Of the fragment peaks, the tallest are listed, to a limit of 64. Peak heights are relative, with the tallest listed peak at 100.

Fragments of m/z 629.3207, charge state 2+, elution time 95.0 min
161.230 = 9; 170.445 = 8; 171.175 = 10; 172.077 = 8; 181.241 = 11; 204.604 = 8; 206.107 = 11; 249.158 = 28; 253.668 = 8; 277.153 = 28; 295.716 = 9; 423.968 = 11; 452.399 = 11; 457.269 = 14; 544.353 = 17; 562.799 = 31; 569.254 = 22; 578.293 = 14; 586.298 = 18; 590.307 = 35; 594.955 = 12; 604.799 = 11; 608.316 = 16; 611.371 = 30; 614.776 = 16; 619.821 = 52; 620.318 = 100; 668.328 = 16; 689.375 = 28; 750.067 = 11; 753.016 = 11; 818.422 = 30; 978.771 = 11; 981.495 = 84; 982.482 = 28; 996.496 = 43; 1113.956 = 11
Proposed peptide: YLYEVSQLKD - confident
PTMs: none | Formula: C58H88N12O19 | Calculated monoisotopic mass: 1256.6289 Da | Error: -1.6 ppm | Cleavages seen: 6 of 9 | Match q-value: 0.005 | Order taken from the database: Y1-L2, S6-L8
Peak labels: a2 = 249.158 | b2 = 277.153 | b9(2+) = 562.799 | b4 = 569.254 | y5 = 590.307 | parent-H2O(2+) = 620.318 | b5 = 668.328 | y6 = 689.375 | y7 = 818.422 | y8 = 981.495 | b8 = 996.496

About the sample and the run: In terms of species, the sample is from Homo sapiens. Sample conditions: material: peripheral blood mononuclear cells; clinical group: acute myeloid leukemia; extract: HLA-bound peptides (immunoprecipitation). The experiment did not involve protease digestion of the sample. Fragment ions were generated by CID.